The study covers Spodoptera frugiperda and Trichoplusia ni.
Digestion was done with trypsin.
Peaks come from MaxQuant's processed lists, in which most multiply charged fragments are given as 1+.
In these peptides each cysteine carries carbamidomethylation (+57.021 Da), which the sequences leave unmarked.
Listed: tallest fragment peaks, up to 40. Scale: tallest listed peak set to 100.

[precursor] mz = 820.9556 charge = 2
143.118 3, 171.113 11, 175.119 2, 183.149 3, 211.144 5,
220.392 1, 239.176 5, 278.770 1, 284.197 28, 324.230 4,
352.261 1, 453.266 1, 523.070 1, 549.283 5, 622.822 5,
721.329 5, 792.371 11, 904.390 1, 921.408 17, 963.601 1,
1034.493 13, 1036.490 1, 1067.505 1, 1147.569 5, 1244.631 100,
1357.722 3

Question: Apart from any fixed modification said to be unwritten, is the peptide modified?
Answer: No reportable modification.

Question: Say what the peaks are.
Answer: {"y1": 175.119, "y4": 549.283, "y6": 721.329, "y7": 792.371, "y8": 921.408, "y9": 1034.493, "y10": 1147.569, "y11": 1244.631, "y11(2+)": 622.822, "y12": 1357.722, "b2": 171.113, "b3": 284.197, "y8-NH3": 904.390, "a2": 143.118, "int LP-CO": 183.149, "int LP": 211.144, "int LLP": 324.230}

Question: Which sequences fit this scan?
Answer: GILLPLLEAGDCTLR
How sure: firm
Lower-ranked matches: none found

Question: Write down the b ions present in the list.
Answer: b2 and b3.

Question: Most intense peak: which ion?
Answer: Identity of m/z 1244.631: y11 - the last 11 residues (PLLEAGDCTLR), charge 1+.